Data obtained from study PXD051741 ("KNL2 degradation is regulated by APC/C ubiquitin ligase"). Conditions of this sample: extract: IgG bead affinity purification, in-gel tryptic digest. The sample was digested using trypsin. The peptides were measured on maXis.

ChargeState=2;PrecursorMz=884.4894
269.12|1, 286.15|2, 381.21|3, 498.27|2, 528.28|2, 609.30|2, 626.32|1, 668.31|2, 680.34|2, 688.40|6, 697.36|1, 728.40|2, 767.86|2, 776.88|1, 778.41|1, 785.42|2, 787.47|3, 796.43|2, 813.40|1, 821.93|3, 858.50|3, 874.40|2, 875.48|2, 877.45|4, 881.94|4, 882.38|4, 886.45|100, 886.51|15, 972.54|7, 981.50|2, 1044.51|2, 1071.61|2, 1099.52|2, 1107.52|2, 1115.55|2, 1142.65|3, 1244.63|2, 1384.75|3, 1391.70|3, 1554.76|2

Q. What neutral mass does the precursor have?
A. 1766.964 Da, the result of (m/z minus 1.00728) times 2.

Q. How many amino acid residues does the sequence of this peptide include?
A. 17 amino acid residues.

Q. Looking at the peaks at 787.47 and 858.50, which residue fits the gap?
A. That is a gap of 71.03, so it matches alanine (A) (residue mass 71.04).

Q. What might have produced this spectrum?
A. VVGQNQAVNAVSEAILR [confident]

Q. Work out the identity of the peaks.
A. 498.27 = b5, 609.30 = b6-NH3, 626.32 = b6, 680.34 = b7-NH3, 688.40 = y6, 697.36 = b7, 778.41 = b8-H2O, 785.42 = y15^2+, 787.47 = y7, 796.43 = b8, 858.50 = y8, 875.48 = parent-H2O^2+, 972.54 = y9, 981.50 = b10, 1071.61 = y10, 1142.65 = y11, 1384.75 = y13

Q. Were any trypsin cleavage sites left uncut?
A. No, none.

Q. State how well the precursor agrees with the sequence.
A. Error in ppm: +0.2 (calculated m/z 884.4892).

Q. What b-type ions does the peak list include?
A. b5, b6, b7, b8 and b10.